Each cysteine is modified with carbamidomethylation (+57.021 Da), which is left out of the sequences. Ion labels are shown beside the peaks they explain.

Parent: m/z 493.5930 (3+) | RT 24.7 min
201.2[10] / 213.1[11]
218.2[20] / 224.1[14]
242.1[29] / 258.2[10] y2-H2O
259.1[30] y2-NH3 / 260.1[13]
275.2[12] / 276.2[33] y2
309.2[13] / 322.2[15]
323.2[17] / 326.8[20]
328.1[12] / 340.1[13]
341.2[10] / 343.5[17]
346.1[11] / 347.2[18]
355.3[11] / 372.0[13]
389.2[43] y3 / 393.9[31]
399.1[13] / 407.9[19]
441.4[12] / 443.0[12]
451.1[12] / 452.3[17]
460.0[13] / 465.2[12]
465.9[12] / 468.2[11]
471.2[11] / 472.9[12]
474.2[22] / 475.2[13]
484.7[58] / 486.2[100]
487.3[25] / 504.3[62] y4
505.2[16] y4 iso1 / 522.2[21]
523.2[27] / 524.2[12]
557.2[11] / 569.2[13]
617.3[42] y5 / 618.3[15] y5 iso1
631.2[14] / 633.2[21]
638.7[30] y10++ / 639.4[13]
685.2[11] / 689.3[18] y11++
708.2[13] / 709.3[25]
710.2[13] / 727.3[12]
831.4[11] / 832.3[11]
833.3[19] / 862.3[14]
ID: TTKRDEMIDITR - 0.99
Mods: none
Chemical formula: C60H107N19O22S
Calculated monoisotopic mass: 1477.7559 Da
Bond coverage: 6 of 11
Source protein: UPF0047 protein YugU (yugU, O05243)

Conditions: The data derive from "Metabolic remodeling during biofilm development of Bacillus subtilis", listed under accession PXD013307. The sample material stems from Bacillus subtilis subsp. subtilis NCIB 3610 = ATCC 6051 = DSM 10. The sample: strain: NCIB 3610; material: pellicle biofilm cells; time: 28 h. Enzyme used for proteolysis: trypsin. Dissociation method: HCD. MS2 resolution: low (0.5 m/z tolerance).